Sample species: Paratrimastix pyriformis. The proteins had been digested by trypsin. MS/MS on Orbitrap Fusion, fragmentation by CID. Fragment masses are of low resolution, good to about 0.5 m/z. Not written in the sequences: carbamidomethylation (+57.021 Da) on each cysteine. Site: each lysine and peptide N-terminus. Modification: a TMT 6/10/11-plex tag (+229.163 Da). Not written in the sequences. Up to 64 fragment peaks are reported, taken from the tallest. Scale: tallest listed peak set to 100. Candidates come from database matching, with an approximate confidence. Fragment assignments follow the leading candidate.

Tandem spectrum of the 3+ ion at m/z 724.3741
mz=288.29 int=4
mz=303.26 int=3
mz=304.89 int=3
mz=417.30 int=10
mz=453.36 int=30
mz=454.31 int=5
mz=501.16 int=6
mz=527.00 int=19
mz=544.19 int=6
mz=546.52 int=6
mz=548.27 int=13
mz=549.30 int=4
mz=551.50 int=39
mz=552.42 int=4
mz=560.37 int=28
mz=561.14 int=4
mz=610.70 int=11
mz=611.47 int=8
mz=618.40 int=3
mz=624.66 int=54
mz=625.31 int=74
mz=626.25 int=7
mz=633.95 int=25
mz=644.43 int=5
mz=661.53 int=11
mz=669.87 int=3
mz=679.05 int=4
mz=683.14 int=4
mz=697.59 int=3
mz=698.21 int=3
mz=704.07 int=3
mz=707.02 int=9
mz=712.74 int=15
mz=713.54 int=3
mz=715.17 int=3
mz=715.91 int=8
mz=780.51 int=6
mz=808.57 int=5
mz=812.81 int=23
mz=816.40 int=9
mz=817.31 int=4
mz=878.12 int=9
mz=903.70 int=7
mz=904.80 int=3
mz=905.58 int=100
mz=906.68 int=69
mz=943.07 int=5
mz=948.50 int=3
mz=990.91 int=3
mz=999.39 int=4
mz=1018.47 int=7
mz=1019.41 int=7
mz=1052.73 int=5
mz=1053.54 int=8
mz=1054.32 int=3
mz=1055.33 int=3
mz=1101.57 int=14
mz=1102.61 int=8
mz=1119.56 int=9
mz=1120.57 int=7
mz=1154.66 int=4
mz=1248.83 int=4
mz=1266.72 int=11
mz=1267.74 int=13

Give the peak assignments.
288.29 is y2, 417.30 is y3, 548.27 is y4, 661.53 is y5, 808.57 is y6, 905.58 is y7, 453.36 is y7^2+, 1052.73 is y8, 527.00 is y8^2+, 816.40 is b5, 1018.47 is b7, 1119.56 is b8, 560.37 is b8^2+, 1266.72 is b9, 633.95 is b9^2+, 878.12 is b13^2+, 1101.57 is b8-18, 551.50 is b8-18^2+, 812.81 is b12^2+ or y14-18^2+, 549.30 is y4 iso1, 817.31 is b5 iso1, 906.68 is y7 iso1, 1102.61 is b8-18 iso1, 1120.57 is b8 iso1

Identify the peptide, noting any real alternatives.
IWDATSDTFPFLMELR
ID confidence: 0.99